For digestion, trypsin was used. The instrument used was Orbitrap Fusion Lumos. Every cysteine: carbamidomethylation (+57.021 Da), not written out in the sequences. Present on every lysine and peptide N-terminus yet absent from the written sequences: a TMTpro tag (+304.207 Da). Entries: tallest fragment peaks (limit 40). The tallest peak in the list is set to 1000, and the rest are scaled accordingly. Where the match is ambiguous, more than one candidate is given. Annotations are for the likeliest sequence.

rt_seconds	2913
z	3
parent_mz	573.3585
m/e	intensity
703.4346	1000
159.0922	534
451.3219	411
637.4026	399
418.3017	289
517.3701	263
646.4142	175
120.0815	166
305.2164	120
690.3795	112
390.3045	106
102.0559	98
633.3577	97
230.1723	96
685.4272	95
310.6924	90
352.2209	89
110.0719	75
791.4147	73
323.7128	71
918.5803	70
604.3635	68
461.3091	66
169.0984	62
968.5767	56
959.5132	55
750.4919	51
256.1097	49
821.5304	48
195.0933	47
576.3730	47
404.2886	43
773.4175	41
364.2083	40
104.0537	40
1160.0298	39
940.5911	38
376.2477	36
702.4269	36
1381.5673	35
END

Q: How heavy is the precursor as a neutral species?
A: Multiplying (m/z − 1.00728) by 3 gives a neutral mass of 1717.054 Da.

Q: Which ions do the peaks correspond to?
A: 451.32 (y(1)); 637.40 (y(2)); 750.49 (y(3)); 821.53 (y(4)); 918.58 (y(5)); 418.30 (b(1)); 517.37 (b(2)); 646.41 (b(3)); 703.43 (b(4)); 968.58 (b(7)); 310.69 (y(2)-17^2); 685.43 (b(4)-18); 390.30 (a(1)); 940.59 (a(7)); 169.10 (int(PA)); 102.06 (immonium E); 159.09 (immonium W); 305.22 (intact tag)

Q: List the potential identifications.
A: LVEGPPALWK (almost certain, 99%)